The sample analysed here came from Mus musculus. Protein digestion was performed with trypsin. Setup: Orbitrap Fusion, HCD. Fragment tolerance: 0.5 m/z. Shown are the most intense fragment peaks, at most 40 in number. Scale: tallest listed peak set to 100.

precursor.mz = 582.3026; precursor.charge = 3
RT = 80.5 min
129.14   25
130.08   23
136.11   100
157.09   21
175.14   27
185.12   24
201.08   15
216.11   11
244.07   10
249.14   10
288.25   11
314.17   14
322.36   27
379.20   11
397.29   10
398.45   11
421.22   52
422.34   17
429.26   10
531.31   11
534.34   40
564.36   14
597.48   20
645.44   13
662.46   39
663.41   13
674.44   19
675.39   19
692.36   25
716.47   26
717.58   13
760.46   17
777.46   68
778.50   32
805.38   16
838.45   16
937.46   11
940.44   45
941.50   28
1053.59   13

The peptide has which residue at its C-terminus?
That is arginine (R).

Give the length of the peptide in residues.
A total of 14 residues.

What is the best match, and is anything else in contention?
IAEYSQLYDQIVFR
Match confidence: 99%

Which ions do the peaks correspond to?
{"y1 +R": 175.14, "y3 +VF": 421.22, "y4 +I": 534.34, "y5 +Q": 662.46, "y6 +D": 777.46, "y7 +Y": 940.44, "y8 +L": 1053.59, "y11++ +YSQ": 716.47, "b2 +IA": 185.12, "b3 +E": 314.17, "b5 +YS": 564.36, "b6 +Q": 692.36, "b7 +L": 805.38, "y5-NH3": 645.44, "y6-NH3": 760.46, "b10-H2O++": 597.48, "y1-H2O or a2": 157.09, "immonium Y": 136.11, "y3 M+1": 422.34, "y5 M+1": 663.41, "y6 M+1": 778.50, "y7 M+1": 941.50}